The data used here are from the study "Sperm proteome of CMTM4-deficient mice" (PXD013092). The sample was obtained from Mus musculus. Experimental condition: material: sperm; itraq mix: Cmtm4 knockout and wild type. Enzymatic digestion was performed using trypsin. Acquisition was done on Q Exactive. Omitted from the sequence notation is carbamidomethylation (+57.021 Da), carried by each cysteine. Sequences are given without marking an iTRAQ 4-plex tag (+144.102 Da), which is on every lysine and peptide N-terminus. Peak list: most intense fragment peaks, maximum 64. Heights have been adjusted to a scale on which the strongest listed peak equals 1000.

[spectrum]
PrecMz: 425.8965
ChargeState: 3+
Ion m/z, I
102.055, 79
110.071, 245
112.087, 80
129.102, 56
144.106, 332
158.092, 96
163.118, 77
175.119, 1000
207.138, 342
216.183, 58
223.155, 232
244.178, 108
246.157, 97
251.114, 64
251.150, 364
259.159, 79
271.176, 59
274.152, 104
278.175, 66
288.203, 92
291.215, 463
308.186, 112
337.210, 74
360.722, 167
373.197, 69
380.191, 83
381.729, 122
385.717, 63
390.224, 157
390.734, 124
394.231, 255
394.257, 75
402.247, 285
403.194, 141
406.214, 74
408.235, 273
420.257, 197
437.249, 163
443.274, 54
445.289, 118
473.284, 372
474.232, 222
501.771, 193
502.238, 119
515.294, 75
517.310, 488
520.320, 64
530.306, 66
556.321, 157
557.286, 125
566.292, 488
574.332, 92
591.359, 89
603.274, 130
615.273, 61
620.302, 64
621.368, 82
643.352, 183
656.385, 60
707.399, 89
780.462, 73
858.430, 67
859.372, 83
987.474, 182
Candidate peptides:
  EEAERPEK - 0.99
Modifications: only the fixed ones | Elemental formula: C48[13C]6H90N14[15N]2O19 | Calculated monoisotopic mass: 1274.6710 Da | Explained intensity: 28% | Backbone bonds with an ion: 7 of 7 | Protein: Glucosidase 2 subunit beta (Prkcsh, O08795) | Species: Mus musculus | Residues the ladder does not order: none
Peak assignments: {"517.310": "y3", "291.215": "y1", "402.247": "y2-H2O", "474.232": "b3", "420.257": "y2", "501.771": "y7++", "437.249": "y6++", "403.194": "b2", "603.274": "b4", "274.152": "b1", "246.157": "a1", "380.191": "b5++", "112.087": "imm R-NH3", "259.159": "y3++", "102.055": "imm E", "337.210": "y4++", "656.385": "y4-NH3"}